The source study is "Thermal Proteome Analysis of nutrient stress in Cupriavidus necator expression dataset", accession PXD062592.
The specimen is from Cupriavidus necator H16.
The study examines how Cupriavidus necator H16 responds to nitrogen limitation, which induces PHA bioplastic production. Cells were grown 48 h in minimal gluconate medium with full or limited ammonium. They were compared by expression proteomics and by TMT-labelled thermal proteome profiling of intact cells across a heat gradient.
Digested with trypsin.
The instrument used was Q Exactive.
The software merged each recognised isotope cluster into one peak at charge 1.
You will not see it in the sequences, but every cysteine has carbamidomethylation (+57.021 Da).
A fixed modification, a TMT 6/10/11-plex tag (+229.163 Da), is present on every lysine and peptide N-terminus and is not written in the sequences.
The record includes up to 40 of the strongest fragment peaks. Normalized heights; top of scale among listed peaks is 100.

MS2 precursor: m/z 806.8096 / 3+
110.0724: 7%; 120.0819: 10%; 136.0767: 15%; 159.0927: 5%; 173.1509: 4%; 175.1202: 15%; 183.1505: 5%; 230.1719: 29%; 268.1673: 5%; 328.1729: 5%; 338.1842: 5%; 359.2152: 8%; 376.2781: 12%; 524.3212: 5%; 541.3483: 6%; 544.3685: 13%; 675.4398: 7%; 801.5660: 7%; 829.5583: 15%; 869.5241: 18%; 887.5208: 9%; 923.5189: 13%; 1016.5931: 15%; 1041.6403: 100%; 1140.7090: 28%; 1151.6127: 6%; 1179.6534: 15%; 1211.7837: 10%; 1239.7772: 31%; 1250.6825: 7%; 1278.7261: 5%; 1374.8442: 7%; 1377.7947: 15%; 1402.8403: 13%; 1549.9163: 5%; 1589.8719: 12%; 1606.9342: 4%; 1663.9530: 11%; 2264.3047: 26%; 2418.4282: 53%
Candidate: ELKPDVVYFGGLTPLGVR (confidence 0.99)
Chemical formula: C108[13C]8H186N24[15N]2O29
Mass error: -0.8 ppm
Matched intensity: 79%
Backbone bonds with an ion: 11 of 17
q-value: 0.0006
Measured neutral mass: 2417.407 Da
Annotation: imm F 120.0819 | imm Y 136.0767 | y1 175.1202 | whole tag 230.1719 | int PLG 268.1673 | b1 359.2152 | y5-NH3 524.3212 | y5 541.3483 | a3 801.5660 | b3 829.5583 | y9 869.5241 | y10 1016.5931 | b5 1041.6403 | b6 1140.7090 | y11 1179.6534 | a7 1211.7837 | b7 1239.7772 | y12 1278.7261 | a8 1374.8442 | y13 1377.7947 | b8 1402.8403 | b9 1549.9163 | y15 1589.8719 | b10 1606.9342 | b11 1663.9530 | precursor 2418.4282